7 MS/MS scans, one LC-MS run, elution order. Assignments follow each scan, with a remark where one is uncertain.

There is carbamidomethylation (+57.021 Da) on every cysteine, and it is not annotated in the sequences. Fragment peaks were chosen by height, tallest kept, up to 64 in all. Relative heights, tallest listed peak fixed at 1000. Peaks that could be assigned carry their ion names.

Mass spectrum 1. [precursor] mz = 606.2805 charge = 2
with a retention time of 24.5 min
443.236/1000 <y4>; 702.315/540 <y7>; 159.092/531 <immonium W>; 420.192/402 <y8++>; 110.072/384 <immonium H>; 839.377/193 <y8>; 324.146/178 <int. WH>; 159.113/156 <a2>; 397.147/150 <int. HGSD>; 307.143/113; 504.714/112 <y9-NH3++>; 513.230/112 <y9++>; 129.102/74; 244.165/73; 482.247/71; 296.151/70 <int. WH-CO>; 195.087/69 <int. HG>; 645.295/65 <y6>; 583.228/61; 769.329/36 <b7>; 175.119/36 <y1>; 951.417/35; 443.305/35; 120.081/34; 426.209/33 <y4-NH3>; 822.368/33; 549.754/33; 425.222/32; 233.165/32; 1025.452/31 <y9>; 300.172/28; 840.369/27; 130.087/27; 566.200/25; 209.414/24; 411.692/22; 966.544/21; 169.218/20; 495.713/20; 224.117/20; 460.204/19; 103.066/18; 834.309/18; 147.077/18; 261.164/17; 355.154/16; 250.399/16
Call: SVWHGSDPNGR (0.99)
Precursor mass error: -1.2 ppm
Share of listed intensity explained: 81%
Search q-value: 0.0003
Species: Homo sapiens

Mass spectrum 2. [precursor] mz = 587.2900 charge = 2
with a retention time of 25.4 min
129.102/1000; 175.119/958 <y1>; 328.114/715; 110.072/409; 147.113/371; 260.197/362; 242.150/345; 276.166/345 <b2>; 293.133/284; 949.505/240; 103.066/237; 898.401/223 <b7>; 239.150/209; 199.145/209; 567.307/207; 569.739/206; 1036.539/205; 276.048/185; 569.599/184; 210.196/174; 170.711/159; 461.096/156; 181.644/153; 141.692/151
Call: KFIADCYTR (0.90)
Precursor mass error: +0.5 ppm
Share of listed intensity explained: 20%
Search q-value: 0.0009
Species: Homo sapiens

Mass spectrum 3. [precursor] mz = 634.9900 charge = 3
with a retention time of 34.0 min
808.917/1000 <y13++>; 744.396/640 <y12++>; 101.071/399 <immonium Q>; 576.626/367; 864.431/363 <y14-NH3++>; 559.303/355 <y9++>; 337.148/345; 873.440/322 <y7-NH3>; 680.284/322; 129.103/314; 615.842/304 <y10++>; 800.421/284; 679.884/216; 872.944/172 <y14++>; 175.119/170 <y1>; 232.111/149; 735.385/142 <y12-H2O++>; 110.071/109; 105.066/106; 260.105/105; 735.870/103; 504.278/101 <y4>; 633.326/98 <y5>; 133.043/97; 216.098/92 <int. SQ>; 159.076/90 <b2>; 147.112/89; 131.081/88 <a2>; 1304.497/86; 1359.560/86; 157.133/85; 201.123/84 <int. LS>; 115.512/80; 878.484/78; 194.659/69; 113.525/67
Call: ASQEEQIARKEEELSR (0.99)
Precursor mass error: +2.0 ppm
Share of listed intensity explained: 58%
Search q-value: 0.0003
Species: Homo sapiens

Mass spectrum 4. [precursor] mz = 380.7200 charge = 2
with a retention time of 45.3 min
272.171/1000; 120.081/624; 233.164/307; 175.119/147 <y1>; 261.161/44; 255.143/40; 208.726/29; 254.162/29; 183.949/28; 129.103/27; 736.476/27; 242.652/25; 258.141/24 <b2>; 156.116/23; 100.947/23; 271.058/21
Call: KEAVSAR (0.90)
Precursor mass error: +2.0 ppm
Share of listed intensity explained: 7%
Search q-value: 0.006

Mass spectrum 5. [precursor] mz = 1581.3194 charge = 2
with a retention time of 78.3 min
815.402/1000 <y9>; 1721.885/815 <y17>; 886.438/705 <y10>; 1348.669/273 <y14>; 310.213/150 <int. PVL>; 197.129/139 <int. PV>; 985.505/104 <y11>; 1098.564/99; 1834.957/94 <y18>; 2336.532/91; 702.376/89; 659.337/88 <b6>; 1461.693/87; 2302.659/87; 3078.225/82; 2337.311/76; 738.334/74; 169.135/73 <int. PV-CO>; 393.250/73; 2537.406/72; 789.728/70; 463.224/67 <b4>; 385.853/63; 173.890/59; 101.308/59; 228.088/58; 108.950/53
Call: LYGEPVLTYQYLPYISYLVAPGSASGPSR (0.90)
Precursor mass error: +3.8 ppm
Share of listed intensity explained: 75%
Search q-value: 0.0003
Species: Homo sapiens

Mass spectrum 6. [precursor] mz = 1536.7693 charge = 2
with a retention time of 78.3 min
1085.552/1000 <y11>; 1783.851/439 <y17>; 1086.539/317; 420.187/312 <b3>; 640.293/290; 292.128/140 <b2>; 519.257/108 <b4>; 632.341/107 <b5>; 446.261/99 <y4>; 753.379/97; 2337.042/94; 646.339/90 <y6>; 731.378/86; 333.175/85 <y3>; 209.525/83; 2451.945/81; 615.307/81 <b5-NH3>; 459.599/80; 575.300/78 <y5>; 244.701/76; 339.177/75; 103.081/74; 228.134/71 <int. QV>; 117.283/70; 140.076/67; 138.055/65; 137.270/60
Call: YQQVLEACALLPDLEMLPGGDLAEIGEK (0.90)
Precursor mass error: +1.5 ppm
Share of listed intensity explained: 62%
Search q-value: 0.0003
Species: Homo sapiens

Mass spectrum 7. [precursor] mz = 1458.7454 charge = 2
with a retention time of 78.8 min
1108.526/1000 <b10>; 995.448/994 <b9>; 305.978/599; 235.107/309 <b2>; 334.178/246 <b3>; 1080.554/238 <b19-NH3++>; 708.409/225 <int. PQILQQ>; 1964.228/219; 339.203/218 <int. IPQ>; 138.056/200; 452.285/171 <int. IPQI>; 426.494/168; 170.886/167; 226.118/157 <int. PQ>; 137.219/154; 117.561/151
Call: SFVAMDTKDIPQILQQIFTSTM[+15.9949]LSSV (0.60)

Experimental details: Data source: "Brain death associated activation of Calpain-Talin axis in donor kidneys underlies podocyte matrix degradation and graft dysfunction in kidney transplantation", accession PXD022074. The origin of the sample is Homo sapiens. Recorded for this sample: run type: fraction series; material: kidney cortex biopsy, pooled; fraction: gel slice 05. Peptides were generated by digestion with trypsin. Acquired on Q Exactive HF.